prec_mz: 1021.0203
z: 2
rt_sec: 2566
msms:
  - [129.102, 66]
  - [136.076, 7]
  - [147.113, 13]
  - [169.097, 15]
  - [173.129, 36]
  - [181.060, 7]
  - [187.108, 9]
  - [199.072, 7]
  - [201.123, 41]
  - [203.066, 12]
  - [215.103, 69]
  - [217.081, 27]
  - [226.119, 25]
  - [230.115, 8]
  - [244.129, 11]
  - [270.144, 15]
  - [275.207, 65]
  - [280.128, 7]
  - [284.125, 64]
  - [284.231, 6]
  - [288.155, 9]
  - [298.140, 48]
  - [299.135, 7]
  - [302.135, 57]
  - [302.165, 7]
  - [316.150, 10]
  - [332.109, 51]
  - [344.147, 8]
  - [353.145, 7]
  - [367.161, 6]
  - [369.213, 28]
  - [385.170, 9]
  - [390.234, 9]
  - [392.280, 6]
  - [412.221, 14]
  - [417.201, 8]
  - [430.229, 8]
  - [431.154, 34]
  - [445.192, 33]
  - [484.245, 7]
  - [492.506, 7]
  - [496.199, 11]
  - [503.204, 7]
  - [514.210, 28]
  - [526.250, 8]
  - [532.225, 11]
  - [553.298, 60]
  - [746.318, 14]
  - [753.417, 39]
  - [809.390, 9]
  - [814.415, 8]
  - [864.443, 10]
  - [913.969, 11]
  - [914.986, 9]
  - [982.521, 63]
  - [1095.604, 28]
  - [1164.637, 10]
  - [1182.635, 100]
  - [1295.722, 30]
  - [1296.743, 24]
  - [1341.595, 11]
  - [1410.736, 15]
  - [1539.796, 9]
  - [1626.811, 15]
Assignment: VDSLSEDISLTQSIYDKK [99%]
Formula: C88H145N21O34
Calculated monoisotopic mass: 2040.0263 Da
Mass error: -0.1 ppm
Matched intensity: 77%
Protein: Scavenger receptor class A member 3 (SCARA3, Q6AZY7)
Position in protein: 80-97
Protein's organism: Homo sapiens
Order not fixed by the main ion series: V1-D2, T11-Q12, S13-I14
Fragment annotation: 129.10 [y1-H2O], 136.08 [Imm-Y], 147.11 [y1], 173.13 [internal-SL-CO], 187.11 [a2], 199.07 [internal-SE-H2O], 201.12 [internal-SL], 203.07 [internal-DS], 215.10 [b2], 217.08 [internal-SE], 230.12 [internal-TQ], 244.13 [internal-DK], 270.14 [internal-SLS-H2O], 275.21 [y2], 284.13 [b3-H2O], 288.16 [internal-SLS], 298.14 [internal-DSL-H2O], 302.14 [b3], 316.15 [internal-DSL], 332.11 [internal-SED], 390.23 [y3], 417.20 [internal-SLSE], 430.23 [internal-SLTQ], 445.19 [internal-LSED], 484.25 [b5-H2O], 553.30 [y4], 746.32 [b7], 753.42 [y6], 864.44 [y7-NH3], 913.97 [y16 2+], 982.52 [y8], 1095.60 [y9], 1164.64 [y10-H2O], 1182.64 [y10], 1295.72 [y11], 1410.74 [y12], 1539.80 [y13], 1626.81 [y14]

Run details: The origin of the sample is Homo sapiens. Protease: trypsin. Fragmented by HCD.